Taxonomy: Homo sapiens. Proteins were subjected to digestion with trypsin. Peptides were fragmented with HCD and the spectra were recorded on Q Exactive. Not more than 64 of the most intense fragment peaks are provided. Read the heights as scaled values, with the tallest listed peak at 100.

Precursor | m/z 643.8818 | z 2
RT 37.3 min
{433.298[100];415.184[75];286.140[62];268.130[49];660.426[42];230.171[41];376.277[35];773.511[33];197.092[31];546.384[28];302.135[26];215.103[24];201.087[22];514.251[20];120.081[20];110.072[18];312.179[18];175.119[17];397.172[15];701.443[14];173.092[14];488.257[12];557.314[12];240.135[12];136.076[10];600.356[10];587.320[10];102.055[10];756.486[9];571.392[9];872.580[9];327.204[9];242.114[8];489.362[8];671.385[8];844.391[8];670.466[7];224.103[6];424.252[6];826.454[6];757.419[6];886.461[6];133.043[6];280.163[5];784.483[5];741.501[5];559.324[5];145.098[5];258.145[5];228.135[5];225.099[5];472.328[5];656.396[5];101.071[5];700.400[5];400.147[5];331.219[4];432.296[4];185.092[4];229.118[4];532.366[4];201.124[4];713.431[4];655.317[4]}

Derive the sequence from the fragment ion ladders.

The precursor has m/z 643.8818 and charge 2+, which gives a neutral mass of 1285.749 Da.

y-ion series, C-terminus onward, starting at 19.018 (water plus a proton):
y1 376.277: +357.259 = K(+229.16)
y2 433.298: +57.021 = G
y3 546.384: +113.086 = L/I
y4 660.426: +114.042 = N
y5 773.511: +113.085 = L/I
y6 872.580: +99.069 = V
Last y ion to MH+: 414.18 = a gap, left open

Stepping through the b ions from the N-terminus, beginning from a proton (1.007):
b2 215.103: +214.096 = a gap (could be D + V, in either order)
b3 286.140: +71.037 = A
b4 415.184: +129.044 = E
b5 514.251: +99.067 = V

Sequence with mass gaps: [214.096 Da]AEVLNLGK(+229.16). Any L could be I.

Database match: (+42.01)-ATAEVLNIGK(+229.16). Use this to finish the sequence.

(+42.01)-AT accounts for the 214.096 gap (calc. 214.095).
Its calculated mass is 1285.744 Da, and the precursor gives 1285.749.

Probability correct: 0.99
Annotated peaks:
ion	m/z
y2	433.298
b4	415.184
b3	286.140
b3-H2O	268.130
y4	660.426
intact tag	230.171
y1	376.277
y5	773.511
b2-H2O	197.092
y3	546.384
int TAE	302.135
b2	215.103
int AE	201.087
b5	514.251
b4-H2O	397.172
int TA	173.092
imm E	102.055
y5-NH3	756.486
y6	872.580
int VLN	327.204
int TA-CO	145.098
a3	258.145
int LN	228.135
int EV	229.118
int EV-CO	201.124